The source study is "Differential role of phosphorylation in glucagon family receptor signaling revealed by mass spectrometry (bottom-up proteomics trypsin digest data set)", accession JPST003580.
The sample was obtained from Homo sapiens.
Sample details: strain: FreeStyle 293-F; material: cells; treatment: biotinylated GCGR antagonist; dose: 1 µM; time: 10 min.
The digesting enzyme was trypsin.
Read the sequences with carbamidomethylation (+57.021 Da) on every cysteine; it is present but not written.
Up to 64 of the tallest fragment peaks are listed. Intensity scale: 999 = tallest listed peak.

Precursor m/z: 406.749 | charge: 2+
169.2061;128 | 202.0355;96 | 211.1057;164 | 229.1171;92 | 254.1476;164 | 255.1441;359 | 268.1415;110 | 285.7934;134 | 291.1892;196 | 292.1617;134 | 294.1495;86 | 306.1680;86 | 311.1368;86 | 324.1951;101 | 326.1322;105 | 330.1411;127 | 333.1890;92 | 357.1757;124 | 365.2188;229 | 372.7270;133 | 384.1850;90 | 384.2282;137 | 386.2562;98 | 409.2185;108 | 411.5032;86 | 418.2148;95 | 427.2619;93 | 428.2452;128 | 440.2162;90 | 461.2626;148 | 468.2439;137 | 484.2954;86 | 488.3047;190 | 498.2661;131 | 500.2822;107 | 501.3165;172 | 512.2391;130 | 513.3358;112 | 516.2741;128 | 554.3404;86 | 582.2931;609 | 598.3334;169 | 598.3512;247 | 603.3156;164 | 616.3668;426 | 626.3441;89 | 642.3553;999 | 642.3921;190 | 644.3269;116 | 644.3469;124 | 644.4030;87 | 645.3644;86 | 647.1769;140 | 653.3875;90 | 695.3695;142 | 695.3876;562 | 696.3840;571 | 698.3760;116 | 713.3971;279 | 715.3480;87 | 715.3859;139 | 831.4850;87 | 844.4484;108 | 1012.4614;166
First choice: unidentified
Observed mass: 811.483 Da